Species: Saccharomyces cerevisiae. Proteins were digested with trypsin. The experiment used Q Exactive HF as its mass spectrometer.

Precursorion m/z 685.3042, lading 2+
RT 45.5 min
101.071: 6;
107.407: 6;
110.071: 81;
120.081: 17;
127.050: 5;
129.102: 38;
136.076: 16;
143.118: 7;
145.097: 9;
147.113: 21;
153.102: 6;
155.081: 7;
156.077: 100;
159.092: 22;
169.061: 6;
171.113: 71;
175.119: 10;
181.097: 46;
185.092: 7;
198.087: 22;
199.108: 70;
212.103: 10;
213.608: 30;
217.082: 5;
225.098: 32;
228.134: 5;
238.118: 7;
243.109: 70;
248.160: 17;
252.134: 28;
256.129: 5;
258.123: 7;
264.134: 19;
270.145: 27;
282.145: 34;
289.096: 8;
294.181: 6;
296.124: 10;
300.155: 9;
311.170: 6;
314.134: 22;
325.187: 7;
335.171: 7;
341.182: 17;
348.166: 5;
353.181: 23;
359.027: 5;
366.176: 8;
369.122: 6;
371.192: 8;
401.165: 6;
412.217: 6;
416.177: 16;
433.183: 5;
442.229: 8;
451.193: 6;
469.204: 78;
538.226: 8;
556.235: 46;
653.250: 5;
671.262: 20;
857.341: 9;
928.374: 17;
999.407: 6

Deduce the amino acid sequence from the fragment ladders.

At charge 2+, a precursor m/z of 685.3042 gives a neutral mass of 1368.594 Da.

The y series goes from the C-terminus, and its starting value is water plus a proton (19.018):
y1 156.077: +137.059 = H
y2 243.109: +87.032 = S
y4 469.204: +226.095 = possibly E + P
y5 556.235: +87.031 = S
y6 671.262: +115.027 = D
y7 857.341: +186.079 = W
y8 928.374: +71.033 = A
y9 999.407: +71.033 = A
Spacing between the final y ion and MH+: 370.19 = an unassigned stretch

Starting from a proton (1.007), the b series reads from the N-terminus:
b2 199.108: +198.101 = possibly P + T
b3 300.155: +101.047 = T
b4 371.192: +71.037 = A
b5 442.229: +71.037 = A

Together the steps give [gap 198.101]TAAAWDS[gap 226.095]SH, with each open stretch written as its mass.

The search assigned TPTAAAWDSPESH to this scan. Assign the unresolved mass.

TP weighs 198.100, for the gap of 198.101.
PE weighs 226.095, for the gap of 226.095.
Whole peptide: calculated 1368.595 Da, measured 1368.594.

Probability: 99%
Ion assignments:
110.07: imm(H)
156.08: y1+
159.09: imm(W)
171.11: a2+
181.10: b2-H2O+
185.09: int(SP)
199.11: b2+
217.08: int(ES)
225.10: y2-H2O+
243.11: y2+
252.13: int(PTA-H2O)
258.12: int(AW)
270.15: int(PTA)
282.15: b3-H2O+
296.12: int(SPE-H2O)
300.16: b3+
314.13: int(SPE)
341.18: int(PTAA)
353.18: b4-H2O+
371.19: b4+
401.17: int(SPES)
412.22: int(PTAAA)
442.23: b5+
451.19: y4-H2O+
469.20: y4+
538.23: y5-H2O+
556.24: y5+
653.25: y6-H2O+
671.26: y6+
857.34: y7+
928.37: y8+
999.41: y9+